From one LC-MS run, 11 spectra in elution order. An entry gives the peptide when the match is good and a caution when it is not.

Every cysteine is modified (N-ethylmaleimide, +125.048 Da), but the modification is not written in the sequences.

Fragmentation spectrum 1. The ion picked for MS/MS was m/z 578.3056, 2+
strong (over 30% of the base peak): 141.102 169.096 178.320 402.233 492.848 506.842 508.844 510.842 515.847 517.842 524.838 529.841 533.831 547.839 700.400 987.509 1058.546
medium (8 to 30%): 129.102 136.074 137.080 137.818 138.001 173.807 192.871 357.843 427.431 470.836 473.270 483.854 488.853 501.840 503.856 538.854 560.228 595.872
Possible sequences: unidentified

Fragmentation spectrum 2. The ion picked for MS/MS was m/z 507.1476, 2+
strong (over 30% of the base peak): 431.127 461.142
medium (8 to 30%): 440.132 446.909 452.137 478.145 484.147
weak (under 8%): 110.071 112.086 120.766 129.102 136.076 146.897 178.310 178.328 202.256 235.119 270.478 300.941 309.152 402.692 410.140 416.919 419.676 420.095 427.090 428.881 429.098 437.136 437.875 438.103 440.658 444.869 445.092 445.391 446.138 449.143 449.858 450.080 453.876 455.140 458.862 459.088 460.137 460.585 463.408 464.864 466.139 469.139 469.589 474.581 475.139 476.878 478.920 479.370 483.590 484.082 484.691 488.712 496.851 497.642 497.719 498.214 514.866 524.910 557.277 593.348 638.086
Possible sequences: no reliable match

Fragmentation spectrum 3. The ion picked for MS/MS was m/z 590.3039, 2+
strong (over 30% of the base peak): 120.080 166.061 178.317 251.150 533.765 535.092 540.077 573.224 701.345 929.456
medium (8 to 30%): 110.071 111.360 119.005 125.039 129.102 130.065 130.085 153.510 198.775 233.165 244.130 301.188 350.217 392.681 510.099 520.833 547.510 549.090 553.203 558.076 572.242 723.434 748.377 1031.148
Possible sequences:
- IHVEPTDSPGK	probable
Modifications: none | Backbone bonds with an ion: 5 of 10 | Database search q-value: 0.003
Peaks accounted for:
- y3, 301.19
- y7, 701.35
- y9, 929.46
- y10++, 533.77
- b2, 251.15
- b3, 350.22
- y1-H2O, 129.10
- y1-NH3, 130.09
- immonium H, 110.07

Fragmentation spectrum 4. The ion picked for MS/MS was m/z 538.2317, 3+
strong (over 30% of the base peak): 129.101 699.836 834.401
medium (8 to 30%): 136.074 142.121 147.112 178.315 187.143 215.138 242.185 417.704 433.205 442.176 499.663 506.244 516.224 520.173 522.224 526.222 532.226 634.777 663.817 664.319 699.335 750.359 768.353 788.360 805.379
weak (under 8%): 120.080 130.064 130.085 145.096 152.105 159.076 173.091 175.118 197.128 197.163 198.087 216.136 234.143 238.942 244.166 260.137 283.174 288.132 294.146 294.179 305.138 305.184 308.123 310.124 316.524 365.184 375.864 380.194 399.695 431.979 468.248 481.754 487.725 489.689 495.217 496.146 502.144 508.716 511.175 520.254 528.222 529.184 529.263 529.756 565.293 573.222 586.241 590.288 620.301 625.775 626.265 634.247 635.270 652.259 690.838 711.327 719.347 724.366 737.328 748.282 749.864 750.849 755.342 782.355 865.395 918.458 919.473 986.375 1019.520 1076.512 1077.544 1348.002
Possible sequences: unidentified

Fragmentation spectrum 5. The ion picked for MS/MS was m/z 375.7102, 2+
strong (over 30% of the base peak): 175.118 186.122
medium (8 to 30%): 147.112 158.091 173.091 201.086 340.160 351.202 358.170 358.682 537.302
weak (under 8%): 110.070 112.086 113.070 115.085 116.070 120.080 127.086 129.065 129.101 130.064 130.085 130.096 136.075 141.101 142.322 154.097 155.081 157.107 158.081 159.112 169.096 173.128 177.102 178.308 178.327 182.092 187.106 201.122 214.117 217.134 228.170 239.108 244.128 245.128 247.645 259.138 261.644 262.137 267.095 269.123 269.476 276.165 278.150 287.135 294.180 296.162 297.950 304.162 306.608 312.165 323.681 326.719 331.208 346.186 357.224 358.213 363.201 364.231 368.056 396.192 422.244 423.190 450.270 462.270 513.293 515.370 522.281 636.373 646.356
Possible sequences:
- NVSVGFK	probable
Modifications: none | Backbone bonds with an ion: 6 of 6 | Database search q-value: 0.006
Peaks accounted for:
- y1, 147.11
- y2, 294.18
- y3, 351.20
- y4, 450.27
- y5, 537.30
- y6, 636.37
- b2, 214.12
- y1-H2O, 129.10
- y1-NH3, 130.09
- a2, 186.12
- internal-SVG, 244.13
- internal-VGF, 304.16
- immonium F, 120.08

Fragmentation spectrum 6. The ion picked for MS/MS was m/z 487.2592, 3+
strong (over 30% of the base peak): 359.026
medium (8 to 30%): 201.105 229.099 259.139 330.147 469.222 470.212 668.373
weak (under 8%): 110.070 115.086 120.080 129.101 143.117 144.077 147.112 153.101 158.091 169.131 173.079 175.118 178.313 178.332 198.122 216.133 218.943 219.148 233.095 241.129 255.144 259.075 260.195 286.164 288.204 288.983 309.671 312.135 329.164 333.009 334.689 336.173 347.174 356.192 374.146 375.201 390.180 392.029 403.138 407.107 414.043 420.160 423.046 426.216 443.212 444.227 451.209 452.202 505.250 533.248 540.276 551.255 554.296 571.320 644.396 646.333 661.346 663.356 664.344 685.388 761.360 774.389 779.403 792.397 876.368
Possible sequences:
- ENGHLLQPPVNNK	probable
Modifications: none | Backbone bonds with an ion: 6 of 12 | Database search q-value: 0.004
Peaks accounted for:
- y1, 147.11
- y3, 375.20
- y5, 571.32
- y5++, 286.16
- y6, 668.37
- y6++, 334.69
- b5, 551.26
- b6, 664.34
- b7, 792.40
- y1-H2O, 129.10
- y5-NH3, 554.30
- y7-NH3, 779.40
- b4-H2O, 420.16
- b5-H2O, 533.25
- b6-H2O, 646.33
- b7-H2O, 774.39
- immonium H, 110.07

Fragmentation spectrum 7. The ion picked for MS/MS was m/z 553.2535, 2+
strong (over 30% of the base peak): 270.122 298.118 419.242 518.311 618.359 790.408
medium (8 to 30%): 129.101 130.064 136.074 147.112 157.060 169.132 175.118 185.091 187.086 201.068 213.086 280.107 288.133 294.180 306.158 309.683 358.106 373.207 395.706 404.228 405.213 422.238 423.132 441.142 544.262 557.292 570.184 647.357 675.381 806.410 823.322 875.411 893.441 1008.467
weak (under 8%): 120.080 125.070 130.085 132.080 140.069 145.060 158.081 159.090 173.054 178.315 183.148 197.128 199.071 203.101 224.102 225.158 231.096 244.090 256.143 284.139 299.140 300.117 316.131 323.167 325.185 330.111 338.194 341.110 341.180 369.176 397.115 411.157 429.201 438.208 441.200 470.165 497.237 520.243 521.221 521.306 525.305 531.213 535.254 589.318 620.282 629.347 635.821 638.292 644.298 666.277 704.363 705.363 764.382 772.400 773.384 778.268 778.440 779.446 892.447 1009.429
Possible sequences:
- ETCEVLMR	probable
Modifications: only the fixed ones | Backbone bonds with an ion: 6 of 7 | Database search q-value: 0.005
Peaks accounted for:
- y1, 175.12
- y2, 306.16
- y3, 419.24
- y4, 518.31
- y5, 647.36
- y6, 875.41
- y6++, 438.21
- b2, 231.10
- y5-H2O, 629.35
- y6-H2O++, 429.20
- b2-H2O, 213.09
- b3-H2O, 441.14
- b4-H2O, 570.18
- a2, 203.10

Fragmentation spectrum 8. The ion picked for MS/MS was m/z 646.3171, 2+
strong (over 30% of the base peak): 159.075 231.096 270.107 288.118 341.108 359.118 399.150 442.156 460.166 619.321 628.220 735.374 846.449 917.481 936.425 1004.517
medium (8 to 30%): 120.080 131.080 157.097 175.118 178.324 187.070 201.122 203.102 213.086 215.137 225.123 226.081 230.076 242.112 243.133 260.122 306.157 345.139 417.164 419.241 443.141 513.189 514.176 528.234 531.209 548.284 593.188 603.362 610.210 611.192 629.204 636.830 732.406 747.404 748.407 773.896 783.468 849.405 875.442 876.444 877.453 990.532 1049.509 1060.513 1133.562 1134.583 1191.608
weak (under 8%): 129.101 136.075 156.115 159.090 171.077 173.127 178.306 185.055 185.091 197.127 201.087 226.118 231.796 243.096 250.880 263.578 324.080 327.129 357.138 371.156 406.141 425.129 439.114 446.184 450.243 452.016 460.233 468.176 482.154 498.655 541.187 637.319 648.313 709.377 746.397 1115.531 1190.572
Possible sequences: none found

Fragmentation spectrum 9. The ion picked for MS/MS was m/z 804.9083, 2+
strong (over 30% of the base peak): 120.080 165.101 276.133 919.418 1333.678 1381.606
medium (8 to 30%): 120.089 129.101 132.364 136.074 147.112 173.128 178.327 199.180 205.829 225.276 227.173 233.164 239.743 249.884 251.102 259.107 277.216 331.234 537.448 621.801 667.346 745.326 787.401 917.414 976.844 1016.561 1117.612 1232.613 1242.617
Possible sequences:
- FQTDTDTEVAAVLAK	probable
Modifications: none | Backbone bonds with an ion: 6 of 14 | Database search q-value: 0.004
Peaks accounted for:
- y1, 147.11
- y3, 331.23
- y10, 1016.56
- y11, 1117.61
- y12, 1232.61
- y13, 1333.68
- y13++, 667.35
- b2, 276.13
- y1-H2O, 129.10
- b2-NH3, 259.11
- immonium F, 120.08

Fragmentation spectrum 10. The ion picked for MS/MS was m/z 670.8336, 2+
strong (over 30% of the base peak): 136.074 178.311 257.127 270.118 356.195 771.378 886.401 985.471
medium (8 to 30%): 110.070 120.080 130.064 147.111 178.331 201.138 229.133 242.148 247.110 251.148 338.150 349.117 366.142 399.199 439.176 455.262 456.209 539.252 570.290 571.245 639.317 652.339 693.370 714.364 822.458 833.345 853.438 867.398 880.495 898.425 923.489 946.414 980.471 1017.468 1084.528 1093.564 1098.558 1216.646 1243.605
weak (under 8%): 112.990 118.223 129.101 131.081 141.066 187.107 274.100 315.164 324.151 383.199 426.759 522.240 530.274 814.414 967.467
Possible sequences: no confident match

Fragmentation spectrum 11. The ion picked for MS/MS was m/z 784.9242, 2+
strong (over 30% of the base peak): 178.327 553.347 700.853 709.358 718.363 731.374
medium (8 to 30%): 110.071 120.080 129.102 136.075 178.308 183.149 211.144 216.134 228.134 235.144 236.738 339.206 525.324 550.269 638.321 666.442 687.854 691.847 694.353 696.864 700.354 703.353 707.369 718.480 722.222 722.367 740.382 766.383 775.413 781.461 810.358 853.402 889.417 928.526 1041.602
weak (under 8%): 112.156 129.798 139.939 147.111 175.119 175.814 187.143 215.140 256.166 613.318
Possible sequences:
- VGANGELFDLPPALR	probable
Modifications: none | Backbone bonds with an ion: 7 of 14 | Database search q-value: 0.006
Peaks accounted for:
- y1, 175.12
- y5, 553.35
- y6, 666.44
- y7, 781.46
- y8, 928.53
- y9, 1041.60
- b3, 228.13
- a2, 129.10
- immonium F, 120.08

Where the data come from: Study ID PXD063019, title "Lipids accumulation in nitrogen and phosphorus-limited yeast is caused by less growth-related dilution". The study covers Yarrowia lipolytica and Rhodotorula toruloides. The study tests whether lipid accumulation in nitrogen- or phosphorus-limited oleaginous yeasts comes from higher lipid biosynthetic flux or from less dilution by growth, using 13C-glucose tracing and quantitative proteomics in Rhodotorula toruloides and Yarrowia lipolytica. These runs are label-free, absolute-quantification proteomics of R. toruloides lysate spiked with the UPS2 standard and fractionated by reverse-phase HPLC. Recorded for this sample: strain: IFO0880; material: cells; method: label-free data-dependent acquisition, Orbitrap Fusion Lumos. Digestion was done with trypsin. Note that fragmentation was by HCD.